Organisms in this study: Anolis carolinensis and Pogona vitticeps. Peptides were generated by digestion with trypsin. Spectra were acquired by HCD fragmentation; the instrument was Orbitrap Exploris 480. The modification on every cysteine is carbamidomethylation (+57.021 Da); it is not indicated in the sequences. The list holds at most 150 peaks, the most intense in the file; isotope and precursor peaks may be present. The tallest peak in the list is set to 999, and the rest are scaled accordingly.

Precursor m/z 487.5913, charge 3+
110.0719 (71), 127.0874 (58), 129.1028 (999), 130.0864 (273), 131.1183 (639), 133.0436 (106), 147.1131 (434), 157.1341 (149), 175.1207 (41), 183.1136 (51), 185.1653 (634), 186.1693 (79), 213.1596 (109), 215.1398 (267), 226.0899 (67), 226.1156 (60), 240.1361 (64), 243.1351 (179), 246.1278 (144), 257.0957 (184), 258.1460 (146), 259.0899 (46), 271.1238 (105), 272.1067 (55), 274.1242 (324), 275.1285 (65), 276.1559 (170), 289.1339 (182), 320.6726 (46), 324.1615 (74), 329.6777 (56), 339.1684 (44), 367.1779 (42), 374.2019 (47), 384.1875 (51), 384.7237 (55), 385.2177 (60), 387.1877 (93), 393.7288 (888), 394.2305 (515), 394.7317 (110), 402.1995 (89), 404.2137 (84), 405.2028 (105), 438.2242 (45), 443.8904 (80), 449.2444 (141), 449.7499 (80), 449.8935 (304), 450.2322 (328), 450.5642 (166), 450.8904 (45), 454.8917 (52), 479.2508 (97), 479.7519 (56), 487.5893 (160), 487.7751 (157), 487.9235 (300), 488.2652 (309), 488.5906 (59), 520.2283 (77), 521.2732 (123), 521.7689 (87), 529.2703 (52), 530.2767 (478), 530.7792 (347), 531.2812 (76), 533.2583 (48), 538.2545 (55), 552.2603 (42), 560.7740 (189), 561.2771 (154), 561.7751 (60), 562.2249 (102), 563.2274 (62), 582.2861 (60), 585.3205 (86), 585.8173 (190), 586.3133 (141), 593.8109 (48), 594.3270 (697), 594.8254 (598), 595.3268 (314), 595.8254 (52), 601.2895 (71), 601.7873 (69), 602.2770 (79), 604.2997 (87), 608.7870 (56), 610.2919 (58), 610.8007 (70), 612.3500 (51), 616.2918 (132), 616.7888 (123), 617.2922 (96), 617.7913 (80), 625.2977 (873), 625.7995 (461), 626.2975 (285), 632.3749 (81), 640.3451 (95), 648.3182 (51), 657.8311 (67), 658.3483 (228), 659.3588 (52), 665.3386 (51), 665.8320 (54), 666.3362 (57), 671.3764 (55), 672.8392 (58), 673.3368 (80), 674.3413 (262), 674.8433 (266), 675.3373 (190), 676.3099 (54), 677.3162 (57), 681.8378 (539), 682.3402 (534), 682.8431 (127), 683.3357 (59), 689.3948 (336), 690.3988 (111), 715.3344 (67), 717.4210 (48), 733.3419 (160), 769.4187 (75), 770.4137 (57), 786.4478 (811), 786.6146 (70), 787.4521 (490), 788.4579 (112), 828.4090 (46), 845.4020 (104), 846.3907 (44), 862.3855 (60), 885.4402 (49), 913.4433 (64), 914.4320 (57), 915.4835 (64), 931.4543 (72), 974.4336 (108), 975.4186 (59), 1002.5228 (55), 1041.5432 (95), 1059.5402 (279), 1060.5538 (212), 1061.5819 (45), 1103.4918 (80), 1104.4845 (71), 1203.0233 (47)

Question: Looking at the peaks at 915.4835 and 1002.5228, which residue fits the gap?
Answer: The residue mass of serine (S) is 87.0320, which matches the gap of 87.0393.

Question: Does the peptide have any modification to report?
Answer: Nope.

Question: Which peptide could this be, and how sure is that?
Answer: LCKGSEPGSRIEK
Probability correct: 0.99

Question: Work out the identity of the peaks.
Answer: y1 = 147.1131 | y2 = 276.1559 | y5 = 632.3749 | y6 = 689.3948 | y7 = 786.4478 | y7^2 = 393.7288 | y8 = 915.4835 | y9 = 1002.5228 | y10 = 1059.5402 | y10^2 = 530.2767 | y11^2 = 594.3270 | y12^2 = 674.3413 | y12^3 = 449.8935 | b2 = 274.1242 | b12^2 = 657.8311 | y1-18 = 129.1028 | y1-17 = 130.0864 | y2-18 = 258.1460 | y7-17 = 769.4187 | y7-18^2 = 384.7237 | y7-17^2 = 385.2177 | y8-18^2 = 449.2444 | y10-18 = 1041.5432 | y10-18^2 = 521.2732 | y11-18^2 = 585.3205 | y11-17^2 = 585.8173 | y12-18^2 = 665.3386 | y12-17^2 = 665.8320 | a2 = 246.1278 | parent^3 = 487.5893 | internal-KGSE = 402.1995 | internal-PGSRIE = 640.3451 | C(cam) immonium = 133.0436 | b2 M+1 = 275.1285 | y7^2 M+1 = 394.2305 | y7^2 M+2 = 394.7317 | y8-18^2 M+1 = 449.7499 | y12^3 M+1 = 450.2322 | y12^3 M+2 = 450.5642 | y10^2 M+1 = 530.7792 | y10^2 M+2 = 531.2812 | y11-17^2 M+1 = 586.3133 | y11^2 M+1 = 594.8254 | y11^2 M+2 = 595.3268 | y11^2 M+3 = 595.8254 | y12-17^2 M+1 = 666.3362 | y12^2 M+1 = 674.8433 | y6 M+1 = 690.3988 | y7 M+1 = 787.4521 | y7 M+2 = 788.4579